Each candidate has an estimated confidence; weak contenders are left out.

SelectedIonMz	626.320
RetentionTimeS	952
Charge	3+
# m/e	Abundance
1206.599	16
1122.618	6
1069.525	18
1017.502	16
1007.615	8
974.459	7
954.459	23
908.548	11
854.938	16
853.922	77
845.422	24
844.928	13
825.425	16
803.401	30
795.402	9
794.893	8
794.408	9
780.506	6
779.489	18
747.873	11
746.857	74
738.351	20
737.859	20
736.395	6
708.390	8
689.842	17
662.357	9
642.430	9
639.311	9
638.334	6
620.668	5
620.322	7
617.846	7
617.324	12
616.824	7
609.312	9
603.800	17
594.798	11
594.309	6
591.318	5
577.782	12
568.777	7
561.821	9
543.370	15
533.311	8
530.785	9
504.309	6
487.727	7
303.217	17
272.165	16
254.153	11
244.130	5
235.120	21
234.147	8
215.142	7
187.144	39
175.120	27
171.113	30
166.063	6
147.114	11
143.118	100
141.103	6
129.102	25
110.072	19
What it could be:
1. GITINTAH(+15.99)VEYETEKR | low, 40%
Precursor neutral mass: 1875.938 Da
Peak identities: immonium H (110.07); a2 (143.12); b2 (171.11); y1 (175.12); int IT-CO (187.14); int IT (215.14); b3-H2O (254.15); b3 (272.17); y2 (303.22); y4 (533.31); y9-H2O^2+ (594.80); y9^2+ (603.80); parent-H2O^3+ (620.32); y10^2+ (639.31); y5 (662.36); y11^2+ (689.84); y12-H2O^2+ (737.86); y12-NH3^2+ (738.35); y12^2+ (746.86); y13-H2O^2+ (794.41); y13-NH3^2+ (794.89); y13-NH3^2+ iso1 (795.40); y13^2+ (803.40); y6 (825.43); y14-H2O^2+ (844.93); y14-NH3^2+ (845.42); y14^2+ (853.92); y7 (954.46); y9 (1206.60)

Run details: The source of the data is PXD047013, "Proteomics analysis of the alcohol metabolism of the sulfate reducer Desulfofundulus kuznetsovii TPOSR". The sample was sourced from Desulfofundulus sp. TPOSR. The sample: strain: TPOSR (DSM 110707); genome: GCF_011393055.1; material: cells; treatment: lactate (20 mM) as electron donor; time: mid-exponential phase. Enzyme used for proteolysis: trypsin. MS instrument: Orbitrap Exploris 480 | fragmentation: HCD.